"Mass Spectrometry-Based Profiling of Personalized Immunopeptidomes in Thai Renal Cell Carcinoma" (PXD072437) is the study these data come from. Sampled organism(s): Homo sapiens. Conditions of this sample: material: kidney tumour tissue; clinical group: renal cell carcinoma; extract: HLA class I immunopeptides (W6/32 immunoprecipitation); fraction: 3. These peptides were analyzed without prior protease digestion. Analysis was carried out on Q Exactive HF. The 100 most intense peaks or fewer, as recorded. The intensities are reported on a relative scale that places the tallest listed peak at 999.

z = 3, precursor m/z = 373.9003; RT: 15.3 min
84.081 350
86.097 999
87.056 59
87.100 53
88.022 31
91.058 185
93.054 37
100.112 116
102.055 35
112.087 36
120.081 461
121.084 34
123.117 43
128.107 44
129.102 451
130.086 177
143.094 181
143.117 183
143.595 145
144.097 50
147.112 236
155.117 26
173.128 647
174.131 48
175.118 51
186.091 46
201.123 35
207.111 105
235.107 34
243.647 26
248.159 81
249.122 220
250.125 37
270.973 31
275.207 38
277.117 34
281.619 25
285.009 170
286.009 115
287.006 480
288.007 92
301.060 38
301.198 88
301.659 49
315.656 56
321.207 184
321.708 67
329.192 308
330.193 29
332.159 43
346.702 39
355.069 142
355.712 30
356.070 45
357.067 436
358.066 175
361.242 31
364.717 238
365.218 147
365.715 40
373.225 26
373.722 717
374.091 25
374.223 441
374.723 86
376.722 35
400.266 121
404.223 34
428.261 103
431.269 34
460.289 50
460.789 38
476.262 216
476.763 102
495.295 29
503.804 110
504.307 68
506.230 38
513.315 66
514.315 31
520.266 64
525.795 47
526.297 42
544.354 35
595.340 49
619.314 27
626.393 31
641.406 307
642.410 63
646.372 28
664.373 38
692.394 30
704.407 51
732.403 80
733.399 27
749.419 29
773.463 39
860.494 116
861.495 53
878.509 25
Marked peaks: 147.112 (y1); 275.207 (y2); 460.289 (y7(2+)); 503.804 (y8(2+)); 201.123 (b2); 619.314 (b5); 732.403 (b6); 129.102 (y1-H2O); 130.086 (y1-NH3); 495.295 (y8-NH3(2+)); 173.128 (a2); 704.407 (a6); 506.230 (internal-SFDR); 84.081 (imm(K-NH3)); 86.097 (imm(L/I)); 112.087 (imm(R-NH3)); 120.081 (imm(F)); 87.100 (imm(L/I)+i); 121.084 (imm(F)+i); 174.131 (a2+i); 460.789 (y7(2+)+i); 504.307 (y8(2+)+i); 733.399 (b6+i)
ID: LSFDRILKK
Conf.: very strong
Alternatives: none
Modified residues: none
Theoretical neutral mass: 1118.6812 Da
Mass error: -1.9 ppm
Backbone bonds with an ion: 6 of 8
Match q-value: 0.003
Source protein: Tyrosine-protein kinase JAK1 (JAK1, P23458)
Location: 573-581
Protein's organism: Homo sapiens
Observed mass: 1118.679 Da
Order taken from the database: F3-R5